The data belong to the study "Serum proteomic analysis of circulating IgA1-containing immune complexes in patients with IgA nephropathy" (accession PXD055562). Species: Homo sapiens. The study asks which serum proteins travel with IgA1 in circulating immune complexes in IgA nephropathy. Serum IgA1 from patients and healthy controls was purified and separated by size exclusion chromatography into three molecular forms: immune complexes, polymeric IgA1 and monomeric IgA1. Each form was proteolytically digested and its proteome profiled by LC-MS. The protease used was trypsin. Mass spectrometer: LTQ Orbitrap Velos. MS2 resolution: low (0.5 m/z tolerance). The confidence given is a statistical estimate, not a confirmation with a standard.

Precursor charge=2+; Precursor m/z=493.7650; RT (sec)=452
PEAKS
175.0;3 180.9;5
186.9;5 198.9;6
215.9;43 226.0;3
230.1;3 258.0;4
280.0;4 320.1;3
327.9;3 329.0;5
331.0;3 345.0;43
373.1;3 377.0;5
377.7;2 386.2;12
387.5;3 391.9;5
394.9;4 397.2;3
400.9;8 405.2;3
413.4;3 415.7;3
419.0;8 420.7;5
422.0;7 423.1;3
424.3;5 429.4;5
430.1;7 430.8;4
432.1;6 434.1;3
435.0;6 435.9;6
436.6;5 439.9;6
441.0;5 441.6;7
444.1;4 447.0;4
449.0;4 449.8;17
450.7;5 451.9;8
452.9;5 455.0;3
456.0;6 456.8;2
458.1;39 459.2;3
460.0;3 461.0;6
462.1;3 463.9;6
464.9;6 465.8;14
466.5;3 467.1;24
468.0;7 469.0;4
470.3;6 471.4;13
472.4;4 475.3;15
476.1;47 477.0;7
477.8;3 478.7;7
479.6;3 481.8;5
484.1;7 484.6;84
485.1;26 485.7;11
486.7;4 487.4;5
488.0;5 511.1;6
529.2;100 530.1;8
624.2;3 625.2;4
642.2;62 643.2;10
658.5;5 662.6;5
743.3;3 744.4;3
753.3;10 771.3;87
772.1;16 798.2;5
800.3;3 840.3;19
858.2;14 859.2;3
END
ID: SQELPREK
How sure: near certain
Not ruled out: -
Modifications: none | Backbone bonds with an ion: 5 of 7 | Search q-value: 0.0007 | Measured neutral mass: 985.515 Da | Peptide ends: one end was not made by the enzyme | Order taken from the database: S1-Q2, R6-E7
Annotated peaks: 432.1 = y3, 529.2 = y4, 642.2 = y5, 771.3 = y6, 386.2 = y6++, 215.9 = b2, 345.0 = b3, 458.1 = b4, 840.3 = b7, 258.0 = y2-H2O, 625.2 = y5-NH3, 753.3 = y6-H2O, 198.9 = b2-NH3, 327.9 = b3-NH3, 484.6 = precursor-H2O++, 459.2 = b4 isotope, 530.1 = y4 isotope, 643.2 = y5 isotope, 772.1 = y6 isotope